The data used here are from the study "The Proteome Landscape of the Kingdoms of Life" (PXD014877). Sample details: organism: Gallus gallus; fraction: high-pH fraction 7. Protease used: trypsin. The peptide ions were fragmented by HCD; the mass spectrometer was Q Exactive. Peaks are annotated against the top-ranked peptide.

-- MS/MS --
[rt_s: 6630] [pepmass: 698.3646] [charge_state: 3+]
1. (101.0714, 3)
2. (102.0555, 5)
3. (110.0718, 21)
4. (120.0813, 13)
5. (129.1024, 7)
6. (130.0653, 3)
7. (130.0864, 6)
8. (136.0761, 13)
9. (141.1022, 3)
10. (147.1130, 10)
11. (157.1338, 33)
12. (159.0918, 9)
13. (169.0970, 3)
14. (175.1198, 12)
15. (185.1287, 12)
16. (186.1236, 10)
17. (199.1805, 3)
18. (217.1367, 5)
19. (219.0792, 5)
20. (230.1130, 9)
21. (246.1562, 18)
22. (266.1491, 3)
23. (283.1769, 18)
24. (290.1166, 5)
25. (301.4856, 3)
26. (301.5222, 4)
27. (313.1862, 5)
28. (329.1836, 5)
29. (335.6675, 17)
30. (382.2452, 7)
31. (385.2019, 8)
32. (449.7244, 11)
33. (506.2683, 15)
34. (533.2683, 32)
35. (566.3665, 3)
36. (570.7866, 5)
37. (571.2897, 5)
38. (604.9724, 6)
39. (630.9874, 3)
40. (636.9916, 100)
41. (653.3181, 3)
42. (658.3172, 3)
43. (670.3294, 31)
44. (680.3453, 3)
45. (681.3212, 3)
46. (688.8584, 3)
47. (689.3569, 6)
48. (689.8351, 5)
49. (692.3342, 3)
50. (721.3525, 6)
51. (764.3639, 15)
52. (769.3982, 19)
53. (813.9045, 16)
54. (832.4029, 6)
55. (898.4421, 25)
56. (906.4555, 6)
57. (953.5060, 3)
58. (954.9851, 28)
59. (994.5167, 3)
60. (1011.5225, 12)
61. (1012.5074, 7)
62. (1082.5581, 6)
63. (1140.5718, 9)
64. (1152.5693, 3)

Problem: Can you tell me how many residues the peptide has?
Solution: 19 residues.

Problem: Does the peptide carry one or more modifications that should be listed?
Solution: Yes. What should be reported: carbamidomethylation on K4.

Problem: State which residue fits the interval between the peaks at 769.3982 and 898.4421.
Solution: They sit 129.0439 apart, and that matches glutamate (E) (residue mass 129.0426).

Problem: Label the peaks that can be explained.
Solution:
| m/z | ion |
|---|---|
| 175.1198 | y1 |
| 246.1562 | y2 |
| 533.2683 | y5 |
| 670.3294 | y6 |
| 335.6675 | y6++ |
| 769.3982 | y7 |
| 385.2019 | y7++ |
| 898.4421 | y8 |
| 449.7244 | y8++ |
| 1011.5225 | y9 |
| 506.2683 | y9++ |
| 1140.5718 | y10 |
| 570.7866 | y10++ |
| 692.3342 | y12++ |
| 764.3639 | y14++ |
| 813.9045 | y15++ |
| 906.4555 | y16++ |
| 954.9851 | y17++ |
| 636.9916 | y17+++ |
| 185.1287 | b2 |
| 566.3665 | b5 |
| 1082.5581 | b10 |
| 230.1130 | y4-NH3++ |
| 157.1338 | a2 |
| 283.1769 | int. PK(cam) |
| 382.2452 | int. PK(cam)V |
| 102.0555 | imm(E) |
| 110.0718 | imm(H) |
| 159.0918 | imm(W) |
| 571.2897 | y10++ iso1 |

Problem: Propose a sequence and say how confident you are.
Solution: ALPK(cam)VSGGWELEVHGTEAR, probability 90%